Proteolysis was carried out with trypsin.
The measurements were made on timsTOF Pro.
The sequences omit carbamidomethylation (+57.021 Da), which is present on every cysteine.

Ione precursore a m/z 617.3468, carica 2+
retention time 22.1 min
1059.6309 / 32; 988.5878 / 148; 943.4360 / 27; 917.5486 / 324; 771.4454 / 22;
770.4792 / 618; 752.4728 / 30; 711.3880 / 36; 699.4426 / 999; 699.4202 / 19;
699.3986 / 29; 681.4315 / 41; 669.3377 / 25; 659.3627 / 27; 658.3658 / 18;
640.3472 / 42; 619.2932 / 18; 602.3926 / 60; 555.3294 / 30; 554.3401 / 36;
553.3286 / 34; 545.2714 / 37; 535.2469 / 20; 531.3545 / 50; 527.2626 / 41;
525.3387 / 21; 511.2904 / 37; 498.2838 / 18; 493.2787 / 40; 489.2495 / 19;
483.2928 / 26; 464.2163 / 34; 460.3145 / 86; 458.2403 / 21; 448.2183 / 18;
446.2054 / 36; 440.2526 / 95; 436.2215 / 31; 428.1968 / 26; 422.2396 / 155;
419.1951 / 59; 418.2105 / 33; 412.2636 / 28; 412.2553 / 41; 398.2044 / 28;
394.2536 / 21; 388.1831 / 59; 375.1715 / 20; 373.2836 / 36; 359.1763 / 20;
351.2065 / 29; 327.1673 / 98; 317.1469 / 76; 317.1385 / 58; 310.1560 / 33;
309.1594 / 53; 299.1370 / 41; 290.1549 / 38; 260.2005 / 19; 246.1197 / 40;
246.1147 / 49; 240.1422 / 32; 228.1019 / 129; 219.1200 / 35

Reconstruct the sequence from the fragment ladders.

The precursor appears at m/z 617.3468 with charge 2+; its neutral mass is 1232.679 Da.

The y ladder begins at 19.018 (water plus a proton) and is read from the C-terminus:
y2 260.2005: +241.1827 = maybe K + L/I; order not shown
y3 373.2836: +113.0831 = L/I
y4 460.3145: +87.0309 = S
y5 531.3545: +71.0400 = A
y6 602.3926: +71.0381 = A
y7 699.4426: +97.0500 = P
y8 770.4792: +71.0366 = A
y9 917.5486: +147.0694 = F
y10 988.5878: +71.0392 = A
y11 1059.6309: +71.0431 = A
Gap between the last y ion and the whole peptide (MH+): 174.06 = perhaps S + S

b ladder as read from the N-terminus, with a proton (1.007) as the base:
b ion 317.1469: +316.1396 = maybe C(+57.02) + R; order not shown
b ion 464.2163: +147.0694 = F
b ion 535.2469: +71.0306 = A

That gives {174.06}AAFAPAASL{241.1827}; these steps do not settle the rest. L stands for leucine or isoleucine, which have the same mass.

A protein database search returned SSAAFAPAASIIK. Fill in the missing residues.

SS weighs 174.064, for the gap of 174.06.
IK weighs 241.179, for the gap of 241.1827.
Total: 1232.676 Da calculated, 1232.679 Da from the precursor.

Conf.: confident
Fragment annotation: 699.4426 = y7 | 770.4792 = y8 | 917.5486 = y9 | 988.5878 = y10 | 228.1019 = b3-H2O | 327.1673 = internal PAAS | 440.2526 = internal PAASI | 460.3145 = y4 | 317.1469 = b4 | 602.3926 = y6 | 531.3545 = y5 | 681.4315 = y7-H2O | 299.1370 = b4-H2O | 373.2836 = y3 | 446.2054 = b5-H2O | 464.2163 = b5 | 1059.6309 = y11 | 436.2215 = a5 | 752.4728 = y8-H2O | 535.2469 = b6 | 260.2005 = y2